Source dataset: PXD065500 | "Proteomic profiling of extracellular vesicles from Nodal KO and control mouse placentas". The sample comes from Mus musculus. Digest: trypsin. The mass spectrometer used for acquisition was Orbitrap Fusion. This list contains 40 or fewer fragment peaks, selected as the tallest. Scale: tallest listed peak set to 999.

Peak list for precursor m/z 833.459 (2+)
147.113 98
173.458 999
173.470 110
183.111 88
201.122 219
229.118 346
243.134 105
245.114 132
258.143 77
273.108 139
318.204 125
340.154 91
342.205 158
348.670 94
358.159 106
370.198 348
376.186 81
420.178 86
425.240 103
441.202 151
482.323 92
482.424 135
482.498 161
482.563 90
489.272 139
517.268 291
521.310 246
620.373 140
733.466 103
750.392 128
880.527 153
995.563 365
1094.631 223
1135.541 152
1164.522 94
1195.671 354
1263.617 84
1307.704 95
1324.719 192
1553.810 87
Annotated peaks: 147.113 -> y1 | 201.122 -> a2 | 229.118 -> b2 | 243.134 -> int. LE | 340.154 -> int. DLE-H2O | 342.205 -> b3 | 358.159 -> int. DLE | 376.186 -> int. DFL | 489.272 -> y8-H2O++ | 521.310 -> y4 | 620.373 -> y5 | 733.466 -> y6 | 880.527 -> y7 | 995.563 -> y8 | 1094.631 -> y9 | 1195.671 -> y10 | 1307.704 -> y11-NH3 | 1324.719 -> y11
Best candidate: IDLETVDFLVNFLK
How sure: 0.99
Chemical formula: C79H124N16O23
Intensity explained: 46%
Backbone bonds with an ion: 10 of 13
Protein match: Prolactin-7D1 (Prl7d1, P04769)
Precursor neutral mass: 1664.903 Da